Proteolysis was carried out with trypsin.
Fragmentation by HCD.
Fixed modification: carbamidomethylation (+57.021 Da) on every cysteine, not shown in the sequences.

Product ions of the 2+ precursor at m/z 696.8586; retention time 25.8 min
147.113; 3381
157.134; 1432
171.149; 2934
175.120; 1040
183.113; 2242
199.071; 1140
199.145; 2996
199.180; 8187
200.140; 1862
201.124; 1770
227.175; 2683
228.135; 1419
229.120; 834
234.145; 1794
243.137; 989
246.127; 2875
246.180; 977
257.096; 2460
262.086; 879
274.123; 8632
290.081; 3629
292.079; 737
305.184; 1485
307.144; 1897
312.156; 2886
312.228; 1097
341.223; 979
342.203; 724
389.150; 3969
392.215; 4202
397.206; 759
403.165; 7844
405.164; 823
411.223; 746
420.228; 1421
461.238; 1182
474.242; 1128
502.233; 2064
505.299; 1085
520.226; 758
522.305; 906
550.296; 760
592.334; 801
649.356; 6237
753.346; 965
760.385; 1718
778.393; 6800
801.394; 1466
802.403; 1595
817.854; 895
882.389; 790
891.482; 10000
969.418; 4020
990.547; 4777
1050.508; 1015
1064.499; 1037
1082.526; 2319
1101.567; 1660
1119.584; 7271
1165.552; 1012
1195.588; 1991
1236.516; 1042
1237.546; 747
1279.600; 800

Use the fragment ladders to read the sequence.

Precursor m/z 696.8586, charge 2+, neutral mass 1391.703 Da.

From a start of water plus a proton (19.018), the y ions read from the C-terminal end:
y1 147.113: +128.095 = K
y2 234.145: +87.032 = S
y3 305.184: +71.039 = A
y4 392.215: +87.031 = S
y5 505.299: +113.084 = L/I
y6 592.334: +87.035 = S
y7 649.356: +57.022 = G
y8 778.393: +129.037 = E
y9 891.482: +113.089 = L/I
y10 990.547: +99.065 = V
y11 1119.584: +129.037 = E
Final y -> MH+: 273.13 = a gap (could be C(+57.02) + L/I, or S + W, in either order)

b fragments, read from the N-terminus, starting with one proton (1.007):
b2 274.123: +273.116 = a gap (could be C(+57.02) + L/I, or S + W, in either order)
b3 403.165: +129.042 = E
b4 502.233: +99.068 = V

Together the steps give [273.116]EVLEGSLSASK, with each open stretch written as its mass. L is written for L/I.

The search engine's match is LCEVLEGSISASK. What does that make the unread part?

Gap 273.116 -> LC[Carbamidomethyl] (273.115)
Its calculated mass is 1391.697 Da, and the precursor gives 1391.703.

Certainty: very high
Interpreted peaks: [(891.482, "y9"), (274.123, "b2"), (403.165, "b3"), (1119.584, "y11"), (778.393, "y8"), (649.356, "y7"), (990.547, "y10"), (392.215, "y4"), (389.150, "internal CEV"), (290.081, "internal CE"), (147.113, "y1"), (246.127, "a2"), (183.113, "internal SI-H2O"), (502.233, "b4"), (234.145, "y2"), (201.124, "internal SI"), (760.385, "y8-H2O"), (305.184, "y3"), (474.242, "a4"), (505.299, "y5"), (243.137, "internal LE"), (262.086, "internal CE-CO"), (229.120, "internal EV"), (592.334, "y6"), (342.203, "internal EVL")]